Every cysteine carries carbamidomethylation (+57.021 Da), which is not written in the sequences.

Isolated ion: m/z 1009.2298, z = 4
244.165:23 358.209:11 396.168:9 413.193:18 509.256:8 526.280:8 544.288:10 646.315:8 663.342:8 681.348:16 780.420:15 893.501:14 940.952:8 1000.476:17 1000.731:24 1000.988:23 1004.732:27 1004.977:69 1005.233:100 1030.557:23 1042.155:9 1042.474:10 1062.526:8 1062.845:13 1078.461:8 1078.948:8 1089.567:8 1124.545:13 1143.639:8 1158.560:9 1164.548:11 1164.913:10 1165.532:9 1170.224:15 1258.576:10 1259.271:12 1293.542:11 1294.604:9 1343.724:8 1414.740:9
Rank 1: QFHLHWGSSDDHGSEHTVDGVKYAAELHLVHWNPK - 90%
Share of listed intensity explained: 70%; Bonds covered: 14 of 34; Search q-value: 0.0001; Source protein: Carbonic anhydrase 3 (Ca3, P16015); Order not shown by the fragments: Q1-H3, G7-Y23, A25-E26, P34-K35
Fragment matches:
244.165 23 y2
358.209 11 y3
396.168 9 b3-NH3
413.193 18 b3
509.256 8 b4-NH3
526.280 8 b4
544.288 10 y4
646.315 8 b5-NH3
663.342 8 b5
681.348 16 y5
780.420 15 y6
893.501 14 y7
940.952 8 unknown
1000.476 17 unknown
1000.731 24 unknown
1000.988 23 unknown
1004.732 27 p-H2O^4
1004.977 69 p-NH3^4
1005.233 100 p-NH3^4 13C
1030.557 23 y8
1042.155 9 unknown
1042.474 10 unknown
1062.526 8 y29^3
1062.845 13 unknown
1078.461 8 b19-NH3^2
1078.948 8 unknown
1089.567 8 unknown
1124.545 13 y30^3
1143.639 8 y9
1158.560 9 unknown
1164.548 11 unknown
1164.913 10 unknown
1165.532 9 unknown
1170.224 15 y31^3
1258.576 10 unknown
1259.271 12 unknown
1293.542 11 b11-NH3
1294.604 9 unknown
1343.724 8 y11
1414.740 9 y12

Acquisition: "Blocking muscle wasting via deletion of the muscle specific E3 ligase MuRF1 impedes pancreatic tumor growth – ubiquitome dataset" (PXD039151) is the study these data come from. The sample was obtained from Mus musculus. The study asks whether the muscle-specific E3 ubiquitin ligase MuRF1 is required for muscle wasting caused by pancreatic cancer. Wild-type and MuRF1 knockout mice received orthotopic KPC pancreatic tumor cells or saline (sham), and tibialis anterior muscles were collected over tumor progression. This dataset covers the ubiquitinome, measured on pooled muscle samples per group. Conditions of this sample: material: tibialis anterior muscle (pooled); extract: diGly (K-ε-GG) ubiquitin remnant peptide enrichment. The peptides come from proteins digested with trypsin. The fragmentation method was HCD, and the measurements were made on Orbitrap Fusion Lumos.